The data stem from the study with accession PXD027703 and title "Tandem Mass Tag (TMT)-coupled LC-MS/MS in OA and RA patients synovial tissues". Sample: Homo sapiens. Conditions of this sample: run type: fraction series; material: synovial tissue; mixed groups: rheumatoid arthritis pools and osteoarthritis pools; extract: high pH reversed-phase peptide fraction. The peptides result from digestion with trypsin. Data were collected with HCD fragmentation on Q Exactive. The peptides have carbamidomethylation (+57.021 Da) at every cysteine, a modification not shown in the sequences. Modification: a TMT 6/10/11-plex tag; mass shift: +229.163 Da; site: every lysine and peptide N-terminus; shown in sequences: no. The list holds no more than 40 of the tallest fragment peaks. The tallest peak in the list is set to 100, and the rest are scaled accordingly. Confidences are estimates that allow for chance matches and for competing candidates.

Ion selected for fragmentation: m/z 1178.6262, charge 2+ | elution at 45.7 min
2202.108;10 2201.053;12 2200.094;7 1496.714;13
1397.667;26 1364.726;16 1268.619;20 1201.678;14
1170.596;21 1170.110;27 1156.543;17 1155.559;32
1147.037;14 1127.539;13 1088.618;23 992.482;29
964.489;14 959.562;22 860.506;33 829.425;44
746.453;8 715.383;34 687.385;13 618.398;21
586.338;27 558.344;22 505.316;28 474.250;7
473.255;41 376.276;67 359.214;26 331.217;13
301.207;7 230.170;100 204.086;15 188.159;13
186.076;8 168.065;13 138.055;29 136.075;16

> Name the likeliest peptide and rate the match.
ENLENYYLEVNQLEK, confident

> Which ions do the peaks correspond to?
230.17 whole tag, 376.28 y1, 829.43 b5, 473.26 b2, 715.38 b4, 860.51 y5, 1155.56 b7, 992.48 b6, 505.32 y2, 586.34 b3, 1170.11 p-NH3²⁺, 1397.67 b9, 359.21 b1, 1088.62 y7, 558.34 a3, 959.56 y6, 618.40 y3, 1268.62 b8, 136.08 Y immonium, 1201.68 y8, 964.49 a6, 331.22 a1, 687.39 a4, 746.45 y4

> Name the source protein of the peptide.
Lumican (LUM, P51884), residues 274 to 288.

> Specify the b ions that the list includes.
b1, b2, b3, b4, b5, b6, b7, b8 and b9.

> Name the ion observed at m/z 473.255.
At m/z 473.255 the ion is b2, which denotes the first 2 residues (EN), charge 1+.

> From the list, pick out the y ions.
y1, y2, y3, y4, y5, y6, y7 and y8.